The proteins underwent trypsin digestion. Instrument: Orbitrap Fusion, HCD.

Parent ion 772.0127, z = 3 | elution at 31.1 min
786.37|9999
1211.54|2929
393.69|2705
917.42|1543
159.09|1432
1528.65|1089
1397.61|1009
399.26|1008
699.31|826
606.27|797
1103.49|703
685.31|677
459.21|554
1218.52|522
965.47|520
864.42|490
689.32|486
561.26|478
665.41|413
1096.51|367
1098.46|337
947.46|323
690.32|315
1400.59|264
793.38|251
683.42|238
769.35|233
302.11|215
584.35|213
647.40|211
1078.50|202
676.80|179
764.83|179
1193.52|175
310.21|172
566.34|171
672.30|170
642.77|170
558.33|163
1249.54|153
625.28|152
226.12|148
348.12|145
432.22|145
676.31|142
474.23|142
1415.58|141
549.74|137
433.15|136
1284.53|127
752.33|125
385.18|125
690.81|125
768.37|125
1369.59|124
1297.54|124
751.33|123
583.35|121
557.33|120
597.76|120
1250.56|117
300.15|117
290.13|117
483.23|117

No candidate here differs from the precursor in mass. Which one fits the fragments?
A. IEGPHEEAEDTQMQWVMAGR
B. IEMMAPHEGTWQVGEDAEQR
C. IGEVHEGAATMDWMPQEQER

Answer: C
Totals of matched b and y ions: 1 for A, 1 for B and 20 for C.

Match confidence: high
Assigned peaks: [(159.09, "immonium W"), (226.12, "PQ internal"), (300.15, "b3+"), (302.11, "DW internal"), (348.12, "TMD internal"), (385.18, "y6-NH3++"), (393.69, "y6++"), (432.22, "y3+"), (433.15, "MDW internal"), (459.21, "y7++"), (474.23, "b10-H2O++"), (561.26, "y4+"), (606.27, "b12++"), (689.32, "y5+"), (699.31, "b13++"), (752.33, "y12-H2O++"), (764.83, "b14++"), (768.37, "y6-H2O+"), (769.35, "y6-NH3+"), (786.37, "y6+"), (793.38, "b8+"), (864.42, "b9+"), (917.42, "y7+"), (947.46, "b10-H2O+"), (965.47, "b10+"), (1078.50, "b11-H2O+"), (1096.51, "b11+"), (1103.49, "y8+"), (1193.52, "b12-H2O+"), (1211.54, "b12+"), (1218.52, "y9+"), (1397.61, "b13+"), (1528.65, "b14+")]